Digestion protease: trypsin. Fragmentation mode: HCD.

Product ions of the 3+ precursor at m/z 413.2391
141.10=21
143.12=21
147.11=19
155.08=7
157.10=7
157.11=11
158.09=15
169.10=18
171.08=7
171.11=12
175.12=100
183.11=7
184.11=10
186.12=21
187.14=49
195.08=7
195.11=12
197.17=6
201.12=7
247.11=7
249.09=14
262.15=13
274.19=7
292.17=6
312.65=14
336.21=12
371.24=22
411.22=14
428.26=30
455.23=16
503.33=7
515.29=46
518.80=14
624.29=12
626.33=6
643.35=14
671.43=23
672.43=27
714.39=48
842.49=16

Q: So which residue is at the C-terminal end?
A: Arginine, i.e. R.

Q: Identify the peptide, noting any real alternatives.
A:
#1 NPALKAQSGPVR [confident]

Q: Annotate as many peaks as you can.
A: y1 = 175.12; y2 = 274.19; y3 = 371.24; y3++ = 186.12; y4 = 428.26; y5 = 515.29; y6 = 643.35; y7 = 714.39; y8 = 842.49; y1-H2O = 157.11; y1-NH3 = 158.09; y6-NH3 = 626.33; b2-NH3 = 195.08; PA-CO internal = 141.10; GP internal = 155.08; PA internal = 169.10

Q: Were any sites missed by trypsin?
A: 1 left uncut: after K5.

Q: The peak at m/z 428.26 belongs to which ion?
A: The peak at m/z 428.26 is assigned to y4, which represents the last 4 residues (GPVR), charge 1+.

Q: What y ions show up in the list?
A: y1, y2, y3, y4, y5, y6, y7 and y8.